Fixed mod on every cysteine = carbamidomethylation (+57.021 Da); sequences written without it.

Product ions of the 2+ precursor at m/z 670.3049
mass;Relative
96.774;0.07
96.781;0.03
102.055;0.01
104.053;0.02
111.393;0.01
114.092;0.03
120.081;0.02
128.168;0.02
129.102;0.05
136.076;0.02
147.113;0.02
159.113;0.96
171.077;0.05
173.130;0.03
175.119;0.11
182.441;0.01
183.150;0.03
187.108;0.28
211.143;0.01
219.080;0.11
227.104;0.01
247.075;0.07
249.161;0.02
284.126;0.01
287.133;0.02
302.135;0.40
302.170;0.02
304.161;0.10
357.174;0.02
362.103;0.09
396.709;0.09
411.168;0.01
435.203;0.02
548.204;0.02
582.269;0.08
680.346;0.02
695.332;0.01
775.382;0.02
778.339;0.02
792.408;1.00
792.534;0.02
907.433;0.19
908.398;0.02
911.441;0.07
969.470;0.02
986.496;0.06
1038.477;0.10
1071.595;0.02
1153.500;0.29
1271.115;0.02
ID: SVDMDPIFMER - 99%
Modified residues: none; Formula: C57H90N14O19S2; Precursor mass error: +0.3 ppm; Backbone bonds with an ion: 8 of 10; Protein's organism: Bacillus subtilis; Observed mass: 1338.595 Da; Order taken from the database: S1-V2, P6-I7
Annotated peaks:
| m/z | ion |
|---|---|
| 102.06 | E immonium |
| 104.05 | M immonium |
| 120.08 | F immonium |
| 159.11 | a2 |
| 175.12 | y1 |
| 183.15 | int. PI-CO |
| 187.11 | b2 |
| 211.14 | int. PI |
| 219.08 | int. DM-CO |
| 247.08 | int. DM |
| 284.13 | b3-H2O |
| 287.13 | y2-NH3 |
| 302.14 | b3 |
| 304.16 | y2 |
| 362.10 | int. DMD |
| 396.71 | y6++ |
| 435.20 | y3 |
| 548.20 | b5 |
| 582.27 | y4 |
| 775.38 | y6-NH3 |
| 792.41 | y6 |
| 907.43 | y7 |
| 1038.48 | y8 |
| 1153.50 | y9 |

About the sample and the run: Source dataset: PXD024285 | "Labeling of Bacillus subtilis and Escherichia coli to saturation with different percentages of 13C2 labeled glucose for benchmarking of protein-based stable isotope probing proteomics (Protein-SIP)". Organisms in this study: Escherichia coli and Bacillus subtilis subsp. subtilis 6051-HGW. Recorded for this sample: strain: ATCC 6051; material: cells; medium: Bacillus minimal medium with glucose; treatment: glucose-2-13C labeling; dose: 0% 13C2 glucose (natural abundance). The proteins had been digested by trypsin. For these measurements the instrument was Q Exactive Plus and fragmentation was done by HCD.